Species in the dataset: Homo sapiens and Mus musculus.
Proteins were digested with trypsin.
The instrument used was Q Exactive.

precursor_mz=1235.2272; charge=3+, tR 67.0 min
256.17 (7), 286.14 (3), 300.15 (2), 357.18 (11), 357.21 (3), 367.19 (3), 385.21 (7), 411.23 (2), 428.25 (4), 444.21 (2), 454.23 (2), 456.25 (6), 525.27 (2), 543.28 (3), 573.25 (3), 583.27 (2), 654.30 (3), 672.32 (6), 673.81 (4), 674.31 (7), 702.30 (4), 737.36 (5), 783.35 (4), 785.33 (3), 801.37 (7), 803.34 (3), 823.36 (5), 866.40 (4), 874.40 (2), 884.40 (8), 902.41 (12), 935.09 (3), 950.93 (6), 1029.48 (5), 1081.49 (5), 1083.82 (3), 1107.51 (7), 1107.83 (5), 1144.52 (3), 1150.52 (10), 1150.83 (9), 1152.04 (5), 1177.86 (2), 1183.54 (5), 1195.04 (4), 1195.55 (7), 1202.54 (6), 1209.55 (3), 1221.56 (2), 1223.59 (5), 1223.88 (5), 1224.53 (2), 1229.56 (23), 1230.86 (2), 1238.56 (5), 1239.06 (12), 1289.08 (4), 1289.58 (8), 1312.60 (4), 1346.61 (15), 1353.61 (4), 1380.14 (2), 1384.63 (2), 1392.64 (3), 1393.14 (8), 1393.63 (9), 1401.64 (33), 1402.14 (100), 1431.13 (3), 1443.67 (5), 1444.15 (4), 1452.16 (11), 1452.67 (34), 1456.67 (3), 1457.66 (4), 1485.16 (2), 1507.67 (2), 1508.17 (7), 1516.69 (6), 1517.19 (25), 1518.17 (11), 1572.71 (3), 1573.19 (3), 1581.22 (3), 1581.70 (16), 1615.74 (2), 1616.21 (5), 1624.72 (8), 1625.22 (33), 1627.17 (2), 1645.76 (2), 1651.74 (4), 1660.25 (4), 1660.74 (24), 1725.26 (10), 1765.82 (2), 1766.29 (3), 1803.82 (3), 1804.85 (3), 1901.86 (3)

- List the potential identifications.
  VGVEASEETPQTSSSSARPGTPSDHQSQEASQFER [confident]

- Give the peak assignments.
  [(256.17, "b3"), (286.14, "int GVE"), (300.15, "int VEA"), (357.18, "int GVEA"), (357.21, "a4"), (367.19, "b4-H2O"), (385.21, "b4"), (428.25, "a5"), (456.25, "b5"), (525.27, "b6-H2O"), (543.28, "b6"), (654.30, "b7-H2O"), (672.32, "b7"), (673.81, "y11 2+"), (737.36, "y6"), (783.35, "b8-H2O"), (801.37, "b8"), (823.36, "y14 2+"), (866.40, "y7"), (884.40, "b9-H2O"), (902.41, "b9"), (950.93, "y17 2+"), (1081.49, "y9"), (1195.04, "y22 2+"), (1195.55, "y22 2+ isotope"), (1209.55, "y10"), (1229.56, "precursor-NH3 3+"), (1238.56, "y23 2+"), (1239.06, "b25-H2O 2+"), (1289.08, "y24 2+"), (1289.58, "y24 2+ isotope"), (1346.61, "y11"), (1384.63, "b14-H2O"), (1392.64, "y26-H2O 2+"), (1393.14, "y26-H2O 2+ isotope"), (1401.64, "y26 2+"), (1402.14, "y26 2+ isotope"), (1452.16, "y27 2+"), (1452.67, "y27 2+ isotope"), (1507.67, "y28-H2O 2+"), (1508.17, "y28-NH3 2+"), (1516.69, "y28 2+"), (1581.22, "y29 2+"), (1616.21, "y30-NH3 2+"), (1624.72, "y30 2+"), (1651.74, "y31-NH3 2+"), (1660.25, "y31 2+"), (1803.82, "b18")]

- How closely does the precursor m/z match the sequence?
  The calculated value is m/z 1235.2283, and the resulting error is -0.9 ppm.

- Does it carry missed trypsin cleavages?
  No missed cleavages.